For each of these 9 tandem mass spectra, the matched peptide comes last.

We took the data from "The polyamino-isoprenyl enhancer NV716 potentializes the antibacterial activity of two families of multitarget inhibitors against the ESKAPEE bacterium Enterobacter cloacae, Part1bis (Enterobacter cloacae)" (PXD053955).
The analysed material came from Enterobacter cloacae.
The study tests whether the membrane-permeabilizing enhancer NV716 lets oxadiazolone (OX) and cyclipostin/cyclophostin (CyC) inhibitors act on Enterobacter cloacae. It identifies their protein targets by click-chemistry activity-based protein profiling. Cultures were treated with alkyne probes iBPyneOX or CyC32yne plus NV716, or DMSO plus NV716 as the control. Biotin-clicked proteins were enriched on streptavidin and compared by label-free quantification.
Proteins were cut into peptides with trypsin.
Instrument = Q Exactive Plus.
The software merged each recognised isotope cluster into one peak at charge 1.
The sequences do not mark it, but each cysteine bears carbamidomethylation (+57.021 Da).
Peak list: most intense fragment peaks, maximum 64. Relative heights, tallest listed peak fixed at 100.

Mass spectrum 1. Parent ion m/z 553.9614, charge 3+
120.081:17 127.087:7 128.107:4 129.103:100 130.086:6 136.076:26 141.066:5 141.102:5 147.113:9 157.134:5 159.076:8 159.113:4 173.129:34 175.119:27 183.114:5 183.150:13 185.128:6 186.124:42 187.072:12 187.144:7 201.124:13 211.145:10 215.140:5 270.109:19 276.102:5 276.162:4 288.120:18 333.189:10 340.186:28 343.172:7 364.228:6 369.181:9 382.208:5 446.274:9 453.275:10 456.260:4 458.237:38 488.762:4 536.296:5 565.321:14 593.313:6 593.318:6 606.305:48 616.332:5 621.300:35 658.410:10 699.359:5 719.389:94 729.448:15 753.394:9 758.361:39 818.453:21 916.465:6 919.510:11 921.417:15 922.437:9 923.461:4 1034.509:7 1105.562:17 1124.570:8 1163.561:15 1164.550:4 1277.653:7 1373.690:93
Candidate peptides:
#1 ARDIHTSTLELFEK (confidence 0.90)
Modified residues: none; Intensity explained: 16%; Backbone bonds with an ion: 5 of 13; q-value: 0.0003
Identified fragments:
imm F: 120.081
y1-H2O: 129.103
y1-NH3: 130.086
y1: 147.113
b3: 343.172
b4: 456.260
a5: 565.321
b5: 593.313
b10: 1124.570

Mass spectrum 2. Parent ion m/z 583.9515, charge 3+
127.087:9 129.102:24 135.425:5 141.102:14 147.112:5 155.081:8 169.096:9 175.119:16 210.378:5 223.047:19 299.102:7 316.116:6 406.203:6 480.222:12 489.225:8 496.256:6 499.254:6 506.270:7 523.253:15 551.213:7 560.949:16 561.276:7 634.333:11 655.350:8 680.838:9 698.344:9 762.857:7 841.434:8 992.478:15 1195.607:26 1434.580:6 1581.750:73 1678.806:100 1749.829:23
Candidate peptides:
#1 APGEEAPEKADHGGISGK (confidence 0.90)
Modified residues: none; Intensity explained: 62%; Backbone bonds with an ion: 7 of 17; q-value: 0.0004
Identified fragments:
int. PG-CO: 127.087
y1-H2O: 129.102
a2: 141.102
y1: 147.112
int. PG: 155.081
b2: 169.096
y7: 655.350
y14 2+: 698.344
y15 2+: 762.857
y12: 1195.607
y16: 1581.750
y17: 1678.806
precursor: 1749.829

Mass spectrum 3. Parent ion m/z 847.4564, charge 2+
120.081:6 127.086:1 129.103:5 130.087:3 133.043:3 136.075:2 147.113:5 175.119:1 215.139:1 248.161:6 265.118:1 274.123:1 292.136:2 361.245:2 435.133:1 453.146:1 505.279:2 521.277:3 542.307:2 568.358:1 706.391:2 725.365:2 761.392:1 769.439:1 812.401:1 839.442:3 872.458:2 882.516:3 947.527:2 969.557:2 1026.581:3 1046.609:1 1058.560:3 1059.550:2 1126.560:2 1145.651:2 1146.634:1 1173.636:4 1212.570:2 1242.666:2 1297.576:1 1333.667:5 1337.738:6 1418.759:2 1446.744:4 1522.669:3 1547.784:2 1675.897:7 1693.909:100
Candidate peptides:
#1 RAVQINSLSGFCLTK (confidence 0.99)
Modified residues: only the fixed ones; Intensity explained: 76%; Backbone bonds with an ion: 9 of 14; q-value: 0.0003
Identified fragments:
imm F: 120.081
y1-H2O: 129.103
y1-NH3: 130.087
imm C(cam): 133.043
y1: 147.113
y2: 248.161
y3: 361.245
b10-NH3 2+: 505.279
y4: 521.277
b5: 568.358
y6: 725.365
b7: 769.439
y7: 812.401
b8: 882.516
b9: 969.557
b10: 1026.581
y10: 1126.560
a11: 1145.651
b11: 1173.636
b12: 1333.667
a13: 1418.759
b13: 1446.744
b14: 1547.784
precursor: 1693.909

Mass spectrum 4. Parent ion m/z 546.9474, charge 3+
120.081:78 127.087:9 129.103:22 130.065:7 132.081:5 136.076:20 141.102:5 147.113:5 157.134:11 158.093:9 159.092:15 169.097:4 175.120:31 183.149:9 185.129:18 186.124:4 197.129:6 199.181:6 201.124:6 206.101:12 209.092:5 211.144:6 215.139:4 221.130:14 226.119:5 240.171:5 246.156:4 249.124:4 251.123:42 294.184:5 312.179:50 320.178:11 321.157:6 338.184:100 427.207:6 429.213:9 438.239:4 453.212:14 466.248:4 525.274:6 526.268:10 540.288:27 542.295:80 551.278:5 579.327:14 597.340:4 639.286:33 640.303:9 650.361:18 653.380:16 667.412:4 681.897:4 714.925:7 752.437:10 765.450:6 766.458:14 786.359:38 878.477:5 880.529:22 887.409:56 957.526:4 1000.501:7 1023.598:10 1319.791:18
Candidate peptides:
#1 NKADIPLTFWDYR (confidence 0.99)
Modified residues: none; Intensity explained: 58%; Backbone bonds with an ion: 9 of 12; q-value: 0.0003
Identified fragments:
imm F: 120.081
imm Y: 136.076
y1-NH3: 158.093
imm W: 159.092
y1: 175.120
int. IP-CO: 183.149
int. LT-H2O: 197.129
b4-H2O 2+: 206.101
int. IP: 211.144
int. LT: 215.139
int. TF-CO: 221.130
b2-NH3: 226.119
int. TF: 249.124
b6 2+: 320.178
y2-NH3: 321.157
y2: 338.184
b4: 429.213
y3: 453.212
b5-NH3: 525.274
b5: 542.295
y4: 639.286
b7: 752.437
y5: 786.359
y6: 887.409
y7: 1000.501

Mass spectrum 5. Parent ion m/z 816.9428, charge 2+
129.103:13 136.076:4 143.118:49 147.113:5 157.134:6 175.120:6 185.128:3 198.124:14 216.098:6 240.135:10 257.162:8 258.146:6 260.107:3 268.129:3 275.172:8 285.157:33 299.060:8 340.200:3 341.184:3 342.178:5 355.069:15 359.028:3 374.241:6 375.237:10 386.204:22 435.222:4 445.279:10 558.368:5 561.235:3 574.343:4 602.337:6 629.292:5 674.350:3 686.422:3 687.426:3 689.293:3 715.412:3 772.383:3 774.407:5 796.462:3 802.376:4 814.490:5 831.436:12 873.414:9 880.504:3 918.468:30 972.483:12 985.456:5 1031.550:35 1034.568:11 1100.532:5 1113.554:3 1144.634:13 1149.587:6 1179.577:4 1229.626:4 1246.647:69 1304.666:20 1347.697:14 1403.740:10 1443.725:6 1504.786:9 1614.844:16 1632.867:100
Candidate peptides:
#1 KTVCIISGGNIDLSR (confidence 0.99)
Modified residues: only the fixed ones; Intensity explained: 31%; Backbone bonds with an ion: 10 of 14; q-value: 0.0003
Identified fragments:
y1: 175.120
int. ISG-H2O: 240.135
int. ISG: 258.146
int. GNI: 285.157
int. GGNI: 342.178
y3: 375.237
a5: 574.343
b5: 602.337
a6: 687.426
b6: 715.412
y7: 774.407
y8: 831.436
y9: 918.468
y10: 1031.550
y11: 1144.634
y12: 1304.666
y13: 1403.740
y14: 1504.786

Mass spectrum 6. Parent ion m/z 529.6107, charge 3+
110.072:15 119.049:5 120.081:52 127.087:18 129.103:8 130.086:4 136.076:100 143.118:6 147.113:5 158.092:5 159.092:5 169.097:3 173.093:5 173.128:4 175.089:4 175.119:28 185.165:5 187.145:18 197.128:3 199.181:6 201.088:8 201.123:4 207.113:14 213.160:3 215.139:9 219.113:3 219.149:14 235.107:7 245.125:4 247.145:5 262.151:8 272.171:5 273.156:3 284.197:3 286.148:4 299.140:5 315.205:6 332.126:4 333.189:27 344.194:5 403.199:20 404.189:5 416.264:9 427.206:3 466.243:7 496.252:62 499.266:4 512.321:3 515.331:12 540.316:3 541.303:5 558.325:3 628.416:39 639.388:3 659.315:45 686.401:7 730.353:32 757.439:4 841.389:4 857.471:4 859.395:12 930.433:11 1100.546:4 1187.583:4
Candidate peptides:
#1 TGKGGGRPASSRADGGR (confidence 0.90)
Modified residues: none; Intensity explained: 10%; Backbone bonds with an ion: 4 of 16; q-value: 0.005
Identified fragments:
y1-NH3: 158.092
y1: 175.119
b4: 344.194
y8 2+: 403.199
y4: 404.189
y9-NH3: 859.395

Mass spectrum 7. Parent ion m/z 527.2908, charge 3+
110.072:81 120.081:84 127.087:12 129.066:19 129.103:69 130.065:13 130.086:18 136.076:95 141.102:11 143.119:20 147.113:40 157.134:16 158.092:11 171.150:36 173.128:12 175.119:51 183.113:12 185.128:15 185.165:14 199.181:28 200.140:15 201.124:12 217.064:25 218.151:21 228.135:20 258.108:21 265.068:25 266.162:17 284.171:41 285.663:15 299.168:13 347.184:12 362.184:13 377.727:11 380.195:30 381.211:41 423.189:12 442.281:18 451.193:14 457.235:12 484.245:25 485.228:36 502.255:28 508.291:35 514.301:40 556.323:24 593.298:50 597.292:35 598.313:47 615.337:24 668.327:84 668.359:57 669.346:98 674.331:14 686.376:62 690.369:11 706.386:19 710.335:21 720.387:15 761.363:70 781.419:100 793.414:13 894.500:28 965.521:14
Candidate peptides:
#1 QVHHIAIIATDYAK (confidence 0.99)
Modified residues: none; Intensity explained: 55%; Backbone bonds with an ion: 10 of 13; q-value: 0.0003
Identified fragments:
imm H: 110.072
y1-H2O: 129.103
y1-NH3: 130.086
imm Y: 136.076
y1: 147.113
int. IA-CO: 157.134
int. IA: 185.128
a2: 200.140
y2-NH3: 201.124
y2: 218.151
b2: 228.135
b5-H2O 2+: 299.168
b3-H2O: 347.184
y3: 381.211
b4-H2O: 484.245
b4-NH3: 485.228
b4: 502.255
y5: 597.292
b5-NH3: 598.313
b5: 615.337
y6: 668.327
b6-H2O: 668.359
b6-NH3: 669.346
b6: 686.376
y7: 781.419
y8: 894.500
y9: 965.521

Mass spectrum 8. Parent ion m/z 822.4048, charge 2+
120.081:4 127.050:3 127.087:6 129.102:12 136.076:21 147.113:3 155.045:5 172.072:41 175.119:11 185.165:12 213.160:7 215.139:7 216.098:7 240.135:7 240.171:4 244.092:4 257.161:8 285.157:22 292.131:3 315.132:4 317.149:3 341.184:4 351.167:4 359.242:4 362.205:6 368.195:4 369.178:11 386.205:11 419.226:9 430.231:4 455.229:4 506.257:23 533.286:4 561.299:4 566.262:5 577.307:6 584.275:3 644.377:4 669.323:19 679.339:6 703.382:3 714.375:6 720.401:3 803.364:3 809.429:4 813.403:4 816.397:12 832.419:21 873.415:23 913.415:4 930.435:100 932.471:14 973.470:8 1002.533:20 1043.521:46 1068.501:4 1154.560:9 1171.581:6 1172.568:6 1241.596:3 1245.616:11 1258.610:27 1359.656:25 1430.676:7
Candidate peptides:
#1 GNITSQLGGFYSGNTK (confidence 0.99)
Modified residues: none; Intensity explained: 70%; Backbone bonds with an ion: 13 of 15; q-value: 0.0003
Identified fragments:
imm F: 120.081
y1-H2O: 129.102
imm Y: 136.076
y1: 147.113
b2-NH3: 155.045
b2: 172.072
int. IT: 215.139
int. SQ: 216.098
a3: 257.161
b3: 285.157
int. TSQ: 317.149
y3: 362.205
b4-H2O: 368.195
b4-NH3: 369.178
b4: 386.205
y4: 419.226
int. ITSQ: 430.231
b5-H2O: 455.229
y5: 506.257
b6-NH3: 584.275
y6: 669.323
b7: 714.375
precursor-H2O 2+: 813.403
y7: 816.397
y8: 873.415
y9-NH3: 913.415
y9: 930.435
y10: 1043.521
y11-NH3: 1154.560
y11: 1171.581
y12-NH3: 1241.596
y12: 1258.610
y13: 1359.656

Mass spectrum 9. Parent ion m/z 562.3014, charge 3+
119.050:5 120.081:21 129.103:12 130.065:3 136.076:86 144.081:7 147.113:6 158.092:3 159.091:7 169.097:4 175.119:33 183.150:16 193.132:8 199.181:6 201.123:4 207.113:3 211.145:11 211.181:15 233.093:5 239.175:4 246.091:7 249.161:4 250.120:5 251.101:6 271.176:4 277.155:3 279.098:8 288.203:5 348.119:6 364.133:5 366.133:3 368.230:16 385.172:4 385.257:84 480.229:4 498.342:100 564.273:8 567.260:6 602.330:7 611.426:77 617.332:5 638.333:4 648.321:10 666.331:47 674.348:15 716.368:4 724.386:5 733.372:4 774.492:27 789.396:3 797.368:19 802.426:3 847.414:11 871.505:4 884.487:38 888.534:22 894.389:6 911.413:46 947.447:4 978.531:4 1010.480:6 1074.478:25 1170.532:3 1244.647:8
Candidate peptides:
#1 KGM(ox)FSVMNYLLPLR (confidence 0.99)
Modified residues: oxidation on M3; Intensity explained: 78%; Backbone bonds with an ion: 10 of 13; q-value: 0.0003
Identified fragments:
imm F: 120.081
imm Y: 136.076
y1-NH3: 158.092
b2-NH3: 169.097
y1: 175.119
int. LP-CO: 183.150
y3 2+: 193.132
int. LP: 211.145
int. MN: 246.091
int. YL-CO: 249.161
y2-NH3: 271.176
int. YL: 277.155
y2: 288.203
y3-NH3: 368.230
y3: 385.257
b4: 480.229
y4: 498.342
b5: 567.260
b6-CH4SO: 602.330
y5: 611.426
a6: 638.333
b6-H2O: 648.321
b6: 666.331
b7-CH4SO: 733.372
y6: 774.492
b7: 797.368
b8-CH4SO: 847.414
y7-NH3: 871.505
y7: 888.534
b8-NH3: 894.389
b8: 911.413
b9-CH4SO: 1010.480
b9: 1074.478
b10-NH3: 1170.532